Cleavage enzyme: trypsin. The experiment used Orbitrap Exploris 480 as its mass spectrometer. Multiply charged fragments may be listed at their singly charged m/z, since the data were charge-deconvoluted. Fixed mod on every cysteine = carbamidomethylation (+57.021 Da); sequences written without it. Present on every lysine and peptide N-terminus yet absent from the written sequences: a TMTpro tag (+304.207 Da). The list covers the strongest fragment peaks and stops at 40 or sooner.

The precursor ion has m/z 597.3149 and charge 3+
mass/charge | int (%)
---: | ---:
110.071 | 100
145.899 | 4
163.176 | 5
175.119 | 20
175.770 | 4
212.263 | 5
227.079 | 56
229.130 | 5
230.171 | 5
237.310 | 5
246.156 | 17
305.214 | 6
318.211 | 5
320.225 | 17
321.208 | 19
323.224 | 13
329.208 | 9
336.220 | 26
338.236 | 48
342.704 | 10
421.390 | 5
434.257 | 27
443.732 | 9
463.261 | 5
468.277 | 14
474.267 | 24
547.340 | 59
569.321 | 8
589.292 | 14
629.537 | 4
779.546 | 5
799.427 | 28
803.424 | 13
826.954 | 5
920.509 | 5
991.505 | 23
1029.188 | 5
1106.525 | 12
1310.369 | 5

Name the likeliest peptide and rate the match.
ELHDSTTIDVEAR
Chance of being right: 0.99

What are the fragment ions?
110.07 [imm. H], 175.12 [y1], 229.13 [y2-NH3], 246.16 [y2], 305.21 [intact tag], 342.70 [b3++], 434.26 [b1], 443.73 [b5++], 474.27 [y4], 547.34 [b2], 589.29 [y5], 799.43 [b4], 803.42 [y7], 991.51 [y9], 1106.53 [y10]

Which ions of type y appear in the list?
y1, y2, y4, y5, y7, y9 and y10.

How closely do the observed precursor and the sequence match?
We calculate m/z 597.3132, so the error is +2.8 ppm.